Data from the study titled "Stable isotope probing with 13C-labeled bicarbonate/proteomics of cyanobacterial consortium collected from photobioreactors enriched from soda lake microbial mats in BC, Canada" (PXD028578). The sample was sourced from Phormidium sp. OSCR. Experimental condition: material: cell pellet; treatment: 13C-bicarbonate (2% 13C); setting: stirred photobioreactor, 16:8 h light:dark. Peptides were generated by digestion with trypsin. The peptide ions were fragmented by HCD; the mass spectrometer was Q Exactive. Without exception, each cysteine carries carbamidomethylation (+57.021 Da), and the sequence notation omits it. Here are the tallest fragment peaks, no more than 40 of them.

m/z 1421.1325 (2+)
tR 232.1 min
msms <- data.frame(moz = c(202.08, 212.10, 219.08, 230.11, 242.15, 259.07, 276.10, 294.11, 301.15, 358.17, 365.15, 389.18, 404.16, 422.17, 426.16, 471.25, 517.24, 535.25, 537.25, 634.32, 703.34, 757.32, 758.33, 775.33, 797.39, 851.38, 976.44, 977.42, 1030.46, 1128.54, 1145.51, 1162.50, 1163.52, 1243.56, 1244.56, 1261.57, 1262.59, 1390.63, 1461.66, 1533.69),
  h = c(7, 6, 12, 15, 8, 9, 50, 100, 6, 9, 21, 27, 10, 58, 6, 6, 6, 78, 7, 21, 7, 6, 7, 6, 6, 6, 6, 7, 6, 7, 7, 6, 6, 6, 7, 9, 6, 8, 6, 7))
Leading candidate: NVATGLM(+15.99)SADDAVEAASYFDYVIGAM(+15.99)Q (0.90)
Calculated monoisotopic mass: 2840.2521 Da; Precursor error: -0.6 ppm; Share of listed intensity explained: 81%; Backbone bonds with an ion: 11 of 26; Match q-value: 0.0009
Peak labels: 219.08 int(AM(+15.99)), 230.11 y2-CH4SO, 242.15 int(IGA), 276.10 y2-H2O, 294.11 y2, 301.15 y3-CH4SO, 358.17 y4-CH4SO, 365.15 y3, 389.18 int(IGAM(+15.99)), 404.16 y4-H2O, 422.17 y4, 426.16 int(YFD), 471.25 y5-CH4SO, 535.25 y5, 634.32 y6, 703.34 b7, 797.39 y7, 976.44 b10, 1162.50 b12, 1243.56 b13-H2O, 1244.56 b13-H2O M+1, 1261.57 b13, 1461.66 b15